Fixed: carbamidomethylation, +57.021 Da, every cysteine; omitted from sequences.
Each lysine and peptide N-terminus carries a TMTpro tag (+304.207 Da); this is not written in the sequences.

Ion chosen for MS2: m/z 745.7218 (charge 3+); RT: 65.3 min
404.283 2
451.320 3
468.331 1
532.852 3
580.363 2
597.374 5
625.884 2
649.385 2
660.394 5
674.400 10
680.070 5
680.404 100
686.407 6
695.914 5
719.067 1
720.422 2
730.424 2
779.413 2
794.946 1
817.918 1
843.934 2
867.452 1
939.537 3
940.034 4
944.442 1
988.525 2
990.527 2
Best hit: VVKEEGS(ph)AS(ph)EK, probability 0.99
Mods: phosphorylation on S7 and phosphorylation on S9; Chemical formula: C72[13C]21H160N16[15N]6O35P2; Bond coverage: 7 of 10; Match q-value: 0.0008; Species: Plasmodium falciparum; Observed mass: 2234.144 Da
Peaks accounted for:
* 451.320 = y1
* 580.363 = y2
* 404.283 = b1
* 468.331 = b3^2+
* 532.852 = b4^2+
* 597.374 = b5^2+
* 625.884 = b6^2+
* 649.385 = y3-H3PO4
* 720.422 = y4-H3PO4
* 944.442 = y6-H3PO4
* 817.918 = y9-H3PO4^2+
* 867.452 = y10-H3PO4^2+
* 660.394 = b7-H3PO4^2+
* 695.914 = b8-H3PO4^2+
* 779.413 = b9-H3PO4^2+
* 843.934 = b10-H3PO4^2+

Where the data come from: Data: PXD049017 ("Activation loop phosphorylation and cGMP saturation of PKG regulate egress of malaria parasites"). This sample is of Plasmodium falciparum 3D7 origin. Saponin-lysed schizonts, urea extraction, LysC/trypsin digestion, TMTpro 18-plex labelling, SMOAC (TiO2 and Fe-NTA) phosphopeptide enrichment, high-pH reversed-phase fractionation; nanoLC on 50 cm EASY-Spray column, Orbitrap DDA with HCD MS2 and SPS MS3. Conditions of this sample: strain: 3D7; material: schizonts; treatment: compound 2 for 2 h then washout for 15 min; extract: phosphopeptides (SMOAC TiO2 and Fe-NTA), high pH reversed-phase fraction; tmt mix: PKG-GFP control, pkg T695A and pkg T695E lines (rapamycin treated), 3 biological x 2 technical replicates; fraction: 4. Digestion was done with trypsin. Mass spectrometer: Orbitrap Eclipse. Fragmentation method: CID.